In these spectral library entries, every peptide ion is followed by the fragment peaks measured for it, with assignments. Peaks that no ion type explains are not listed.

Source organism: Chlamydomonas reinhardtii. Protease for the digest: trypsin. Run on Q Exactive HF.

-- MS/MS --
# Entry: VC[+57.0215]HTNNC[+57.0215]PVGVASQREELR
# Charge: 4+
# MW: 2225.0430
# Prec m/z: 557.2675
m/e,Intensity,annotation
133.043,12,Imm-C(cam)
175.119,33,y1+
228.134,10,internal-GVA
288.204,47,y2+
298.096,12,internal-C[+57.0215]H
363.654,30,b6++
397.166,34,b3+
435.156,17,b7-NH3++
447.581,18,y12+++
544.294,45,y9++
546.288,18,y4+
726.295,64,b6+
1126.595,19,y10-H2O+
1144.607,711,y10+
1243.674,335,y11+
1340.726,999,y12+
Chance of being right: 0.99

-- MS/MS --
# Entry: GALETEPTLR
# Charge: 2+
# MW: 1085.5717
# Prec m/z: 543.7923
m/e,Intensity,annotation
242.149,39,b3+
288.204,55,y2+
472.245,23,b5+
486.303,330,y4+
615.338,83,y5+
716.394,528,y6+
827.428,241,y7-H2O+
845.444,999,y7+
Chance of being right: 0.98